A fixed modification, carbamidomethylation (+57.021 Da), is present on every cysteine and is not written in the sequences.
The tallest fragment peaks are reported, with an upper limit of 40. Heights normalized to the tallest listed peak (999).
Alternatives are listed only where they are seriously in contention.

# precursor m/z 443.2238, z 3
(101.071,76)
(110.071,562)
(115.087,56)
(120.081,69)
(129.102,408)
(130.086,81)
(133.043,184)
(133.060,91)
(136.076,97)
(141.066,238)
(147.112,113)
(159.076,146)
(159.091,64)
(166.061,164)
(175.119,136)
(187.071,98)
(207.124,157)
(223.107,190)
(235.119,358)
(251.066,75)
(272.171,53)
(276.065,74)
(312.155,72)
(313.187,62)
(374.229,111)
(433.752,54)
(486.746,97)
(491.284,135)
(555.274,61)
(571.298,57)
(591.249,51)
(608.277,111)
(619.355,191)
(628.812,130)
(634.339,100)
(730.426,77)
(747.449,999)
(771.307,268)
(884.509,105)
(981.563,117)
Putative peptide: ADCPHPIRFSK
Confidence: near certain
Lower-ranked matches: none in contention
Modified residues: only the fixed ones | Error: -0.5 ppm | Share of listed intensity explained: 64% | Bonds covered: 6 of 10 | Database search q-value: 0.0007 | Protein's organism: Homo sapiens
Ions assigned: 110.071 immonium H, 120.081 immonium F, 129.102 y(1)-H2O, 130.086 y(1)-NH3, 133.043 immonium C(cam), 147.112 y(1), 159.076 a(2), 187.071 b(2), 207.124 internal PH-CO, 235.119 internal PH, 276.065 internal DC, 374.229 y(6)++, 433.752 y(7)-H2O++, 491.284 y(8)++, 571.298 y(9)++, 628.812 y(10)++, 730.426 y(6)-NH3, 747.449 y(6), 884.509 y(7), 981.563 y(8)

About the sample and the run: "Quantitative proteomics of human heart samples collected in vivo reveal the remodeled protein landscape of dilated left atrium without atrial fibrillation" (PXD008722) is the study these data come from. The sample was sourced from Homo sapiens. Recorded for this sample: material: right atrium biopsy; clinical group: mitral valve regurgitation; fraction: 1. Digested with trypsin. Spectra were recorded on Q Exactive using HCD fragmentation.